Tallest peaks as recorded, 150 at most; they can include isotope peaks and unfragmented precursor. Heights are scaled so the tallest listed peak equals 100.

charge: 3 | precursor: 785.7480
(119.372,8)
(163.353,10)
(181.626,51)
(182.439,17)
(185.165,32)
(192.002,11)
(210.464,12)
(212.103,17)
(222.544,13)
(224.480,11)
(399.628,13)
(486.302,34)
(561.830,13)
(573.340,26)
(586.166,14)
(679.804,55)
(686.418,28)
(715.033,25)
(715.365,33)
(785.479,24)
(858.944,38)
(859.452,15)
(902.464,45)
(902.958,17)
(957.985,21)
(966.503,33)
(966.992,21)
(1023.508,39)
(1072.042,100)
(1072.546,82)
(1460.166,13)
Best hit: VLPNQSPDRVDSFDVLSPTIR [0.90]
Formula: C103H167N29O34
Explained intensity: 67%
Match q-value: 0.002
From protein: Zinc finger CCCH domain-containing protein 20 (At2g19810, O82199)
Protein positions: 181-201
Explained peaks:
  185.165 a2
  212.103 PN internal
  486.302 y4
  573.340 y5
  686.418 y6
  715.033 y19(3+)
  715.365 y19(3+) M+1
  858.944 y15(2+)
  859.452 y15(2+) M+1
  902.464 y16(2+)
  902.958 y16(2+) M+1
  957.985 y17-NH3(2+)
  966.503 y17(2+)
  1023.508 y18(2+)
  1072.042 y19(2+)
  1072.546 y19(2+) M+1

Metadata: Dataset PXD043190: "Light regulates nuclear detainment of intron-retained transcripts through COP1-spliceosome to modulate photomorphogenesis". Taxon: Arabidopsis thaliana. Digestion protease: trypsin. MS instrument: Orbitrap Fusion | fragmentation: HCD.